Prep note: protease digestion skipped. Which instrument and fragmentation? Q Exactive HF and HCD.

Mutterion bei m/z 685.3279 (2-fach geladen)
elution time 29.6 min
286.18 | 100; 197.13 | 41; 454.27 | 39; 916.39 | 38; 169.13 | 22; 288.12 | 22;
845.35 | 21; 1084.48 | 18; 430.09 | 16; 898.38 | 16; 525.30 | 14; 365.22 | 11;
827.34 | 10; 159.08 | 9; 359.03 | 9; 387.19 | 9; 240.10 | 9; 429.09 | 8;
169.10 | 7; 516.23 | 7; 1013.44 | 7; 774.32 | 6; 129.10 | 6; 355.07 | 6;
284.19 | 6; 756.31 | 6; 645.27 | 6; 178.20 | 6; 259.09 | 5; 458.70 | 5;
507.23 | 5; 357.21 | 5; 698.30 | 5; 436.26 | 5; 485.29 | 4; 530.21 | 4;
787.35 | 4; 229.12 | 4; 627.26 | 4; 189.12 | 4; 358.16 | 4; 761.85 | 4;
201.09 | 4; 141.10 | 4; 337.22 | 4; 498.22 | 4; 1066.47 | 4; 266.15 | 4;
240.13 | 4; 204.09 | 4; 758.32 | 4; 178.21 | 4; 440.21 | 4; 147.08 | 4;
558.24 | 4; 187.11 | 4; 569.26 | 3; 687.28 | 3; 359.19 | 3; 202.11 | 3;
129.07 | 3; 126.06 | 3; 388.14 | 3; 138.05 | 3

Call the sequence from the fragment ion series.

Precursor m/z = 685.3279, charge = 2+, neutral mass = 1368.641 Da.

y ions in order from the C-terminus, measured from water plus a proton (19.018):
y2 189.12: +170.10 = a gap, perhaps A + V, or G + L/I
y3 286.18: +97.06 = P
y4 357.21: +71.03 = A
y5 454.27: +97.06 = P
y6 525.30: +71.03 = A
Gap from the last y ion to MH+: 844.35 = unidentified residues

b fragments, read from the N-terminus, starting with one proton (1.007):
b2 159.08: +158.07 = a gap, perhaps A + S, or G + T
b3 288.12: +129.04 = E
b4 387.19: +99.07 = V
b5 516.23: +129.04 = E
b6 645.27: +129.04 = E
b7 774.32: +129.05 = E
b8 845.35: +71.03 = A
b9 916.39: +71.04 = A
b10 1013.44: +97.05 = P
b11 1084.48: +71.04 = A
Going from the last b ion to the whole peptide (MH+ minus water): 267.16 = unidentified residues

These singly charged ions give only part of the sequence: <158.07>EVEEEAAPAP<170.10>.

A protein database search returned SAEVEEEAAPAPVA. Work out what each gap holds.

158.07 Da is SA, whose residues add up to 158.069.
170.10 Da is VA, whose residues add up to 170.106.
Total: 1368.641 Da calculated, 1368.641 Da from the precursor.

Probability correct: 0.99
Interpreted peaks: 141.10 = AP-CO internal, 159.08 = b2, 169.10 = AP internal, 169.13 = PV-CO internal, 189.12 = y2, 197.13 = PV internal, 201.09 = AE internal, 229.12 = EV internal, 240.13 = AAP internal, 259.09 = EE internal, 266.15 = PAP internal, 286.18 = y3, 288.12 = b3, 357.21 = y4, 358.16 = EVE internal, 359.19 = a4, 365.22 = PAPV internal, 387.19 = b4, 388.14 = EEE internal, 454.27 = y5, 498.22 = b5-H2O, 516.23 = b5, 525.30 = y6, 627.26 = b6-H2O, 645.27 = b6, 756.31 = b7-H2O, 774.32 = b7, 827.34 = b8-H2O, 845.35 = b8, 898.38 = b9-H2O, 916.39 = b9, 1013.44 = b10, 1066.47 = b11-H2O, 1084.48 = b11